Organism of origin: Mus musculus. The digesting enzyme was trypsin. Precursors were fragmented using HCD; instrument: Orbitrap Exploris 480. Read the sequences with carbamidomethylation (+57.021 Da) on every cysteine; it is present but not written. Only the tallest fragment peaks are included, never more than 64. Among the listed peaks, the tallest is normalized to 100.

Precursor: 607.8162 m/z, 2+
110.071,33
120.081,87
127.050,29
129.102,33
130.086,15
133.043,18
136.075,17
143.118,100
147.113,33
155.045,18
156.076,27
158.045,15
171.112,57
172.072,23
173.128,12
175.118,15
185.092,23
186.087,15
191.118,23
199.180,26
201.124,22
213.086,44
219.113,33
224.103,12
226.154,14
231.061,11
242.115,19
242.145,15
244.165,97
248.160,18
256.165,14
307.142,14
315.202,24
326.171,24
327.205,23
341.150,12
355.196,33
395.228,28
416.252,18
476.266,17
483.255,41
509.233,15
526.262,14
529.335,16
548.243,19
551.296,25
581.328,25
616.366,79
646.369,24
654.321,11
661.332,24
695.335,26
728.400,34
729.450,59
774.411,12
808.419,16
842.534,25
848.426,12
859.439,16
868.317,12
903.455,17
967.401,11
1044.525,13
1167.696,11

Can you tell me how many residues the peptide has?
Residues: 11.

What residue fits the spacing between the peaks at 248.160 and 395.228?
For a gap of 147.068, the match is phenylalanine (F), with residue mass 147.068.

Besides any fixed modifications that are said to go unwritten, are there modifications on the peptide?
The answer is no.

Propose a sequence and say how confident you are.
GLANMFSVFTK 99%

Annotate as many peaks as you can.
147.113 [y1] | 248.160 [y2] | 395.228 [y3] | 581.328 [y5] | 728.400 [y6] | 859.439 [y7] | 1044.525 [y9] | 171.112 [b2] | 129.102 [y1-H2O] | 130.086 [y1-NH3] | 143.118 [a2] | 120.081 [imm F]
Probably mixed in: GNPSGIQPDLLISLTAPK, charge 3, m/z 607.68; its peaks: 172.072 [b2] | 244.165 [y2] | 315.202 [y3] | 416.252 [y4] | 526.262 [b6] | 529.335 [y5] | 616.366 [y6] | 654.321 [b7] | 729.450 [y7] | 842.534 [y8] | 1167.696 [y11]